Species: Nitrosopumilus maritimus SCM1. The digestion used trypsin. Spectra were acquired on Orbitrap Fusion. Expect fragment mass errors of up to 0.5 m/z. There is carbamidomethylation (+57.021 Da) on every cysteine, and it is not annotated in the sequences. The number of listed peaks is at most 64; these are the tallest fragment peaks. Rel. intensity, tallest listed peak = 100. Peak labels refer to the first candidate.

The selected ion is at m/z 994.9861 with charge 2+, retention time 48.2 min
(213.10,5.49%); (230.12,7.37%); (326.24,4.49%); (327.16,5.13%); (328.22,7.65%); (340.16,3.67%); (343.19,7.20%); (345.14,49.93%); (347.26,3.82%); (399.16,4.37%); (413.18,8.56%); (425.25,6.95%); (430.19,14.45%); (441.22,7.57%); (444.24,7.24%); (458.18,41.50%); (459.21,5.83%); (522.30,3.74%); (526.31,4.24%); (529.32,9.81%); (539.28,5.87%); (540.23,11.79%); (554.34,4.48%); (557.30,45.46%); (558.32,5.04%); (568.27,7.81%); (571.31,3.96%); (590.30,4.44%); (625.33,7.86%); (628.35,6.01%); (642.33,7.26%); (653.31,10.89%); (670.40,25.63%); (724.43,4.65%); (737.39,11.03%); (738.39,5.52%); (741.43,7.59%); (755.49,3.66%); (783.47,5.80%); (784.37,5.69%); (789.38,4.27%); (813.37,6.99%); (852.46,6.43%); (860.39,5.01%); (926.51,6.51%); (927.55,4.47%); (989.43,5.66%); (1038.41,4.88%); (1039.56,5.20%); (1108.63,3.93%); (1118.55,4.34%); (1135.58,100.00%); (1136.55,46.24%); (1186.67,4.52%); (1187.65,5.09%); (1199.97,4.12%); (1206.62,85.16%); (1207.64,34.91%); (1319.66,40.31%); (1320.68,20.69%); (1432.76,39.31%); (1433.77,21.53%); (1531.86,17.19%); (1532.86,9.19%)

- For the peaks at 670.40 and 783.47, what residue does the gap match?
  The distance between the peaks is 113.07, which fits the residue mass of leucine or isoleucine (L/I), 113.08.

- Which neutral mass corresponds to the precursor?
  A neutral mass of 1987.958 Da follows from (m/z − 1.00728) × 2.

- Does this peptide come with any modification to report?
  Modifications to report: none.

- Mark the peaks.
  347.26,y3 +AEK
590.30,y5 +NE
737.39,y6 +F
852.46,y7 +D
1038.41,y8 +W
1135.58,y9 +P
568.27,y9++
1206.62,y10 +A
1319.66,y11 +I
1432.76,y12 +I
1531.86,y13 +V
230.12,b2 +DN
345.14,b3 +D
458.18,b4 +I
557.30,b5 +V
670.40,b6 +I
783.47,b7 +I
1118.55,y9-NH3
213.10,b2-NH3
327.16,b3-H2O
328.22,b3-NH3
441.22,b4-NH3
539.28,b5-H2O
540.23,b5-NH3
653.31,b6-NH3
430.19,a4
529.32,a5
642.33,a6
755.49,a7
558.32,b5 iso1
738.39,y6 iso1
1136.55,y9 iso1
1207.64,y10 iso1
1320.68,y11 iso1
1433.77,y12 iso1
1532.86,y13 iso1

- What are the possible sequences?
  DNDIVIIAPWDFNEAEK (firm)

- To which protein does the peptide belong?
  Translation initiation factor 1A (eif1a, A9A209), residues 62 to 78.

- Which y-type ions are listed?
  y3, y5, y6, y7, y8, y9, y10, y11, y12 and y13.